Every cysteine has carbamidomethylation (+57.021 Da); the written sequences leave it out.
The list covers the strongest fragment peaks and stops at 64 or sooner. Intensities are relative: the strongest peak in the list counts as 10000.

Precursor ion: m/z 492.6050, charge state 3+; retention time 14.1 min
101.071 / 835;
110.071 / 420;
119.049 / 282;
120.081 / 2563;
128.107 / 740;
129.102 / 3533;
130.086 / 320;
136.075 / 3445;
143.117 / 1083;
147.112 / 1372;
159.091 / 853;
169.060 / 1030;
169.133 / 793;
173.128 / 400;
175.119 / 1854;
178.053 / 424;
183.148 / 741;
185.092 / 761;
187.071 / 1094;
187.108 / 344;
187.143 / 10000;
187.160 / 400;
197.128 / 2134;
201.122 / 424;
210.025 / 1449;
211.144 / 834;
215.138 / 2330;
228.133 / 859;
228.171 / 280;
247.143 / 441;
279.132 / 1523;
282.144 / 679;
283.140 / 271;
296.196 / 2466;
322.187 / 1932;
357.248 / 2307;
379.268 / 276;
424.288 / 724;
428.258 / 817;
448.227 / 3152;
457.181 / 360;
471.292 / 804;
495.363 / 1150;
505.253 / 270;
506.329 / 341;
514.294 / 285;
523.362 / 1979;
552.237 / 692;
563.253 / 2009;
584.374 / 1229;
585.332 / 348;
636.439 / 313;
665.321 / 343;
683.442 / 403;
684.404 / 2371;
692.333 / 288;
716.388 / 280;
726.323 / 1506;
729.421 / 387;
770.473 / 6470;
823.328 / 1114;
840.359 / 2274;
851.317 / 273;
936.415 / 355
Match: KVPVVINYDSWR (99%)
Modified residues: none | Formula: C69H106N18O18 | Calculated mass: 1474.7932 Da | Error: -0.1 ppm | Matched intensity: 30% | Bonds covered: 8 of 11 | Protein match: Uncharacterized protein (DDB_G0273247, Q557C7) | Species: Dictyostelium discoideum
Identified fragments: Y immonium 136.075 | W immonium 159.091 | y1 175.119 | b2-NH3 211.144 | b2 228.171 | int. VPV 296.196 | b4 424.288 | y3 448.227 | a5 495.363 | b5-NH3 506.329 | b5 523.362 | y4 563.253 | b6 636.439 | y5 726.323 | y6-NH3 823.328 | y6 840.359 | y7-NH3 936.415
Likely also present: TLSVLNPLK (2+), giving y1 147.112 | b2 215.138 | y3 357.248 | y4 471.292 | y5 584.374 | y6 683.442 | y7 770.473

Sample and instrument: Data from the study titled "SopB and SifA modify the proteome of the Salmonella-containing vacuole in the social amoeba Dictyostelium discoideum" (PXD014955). Species in the dataset: Dictyostelium discoideum and Salmonella enterica subsp. enterica serovar Typhimurium str. 14028S. Sample details: fraction: gel slice 1. enzyme=trypsin. Instrument used: Q Exactive. Fragmentation used: HCD.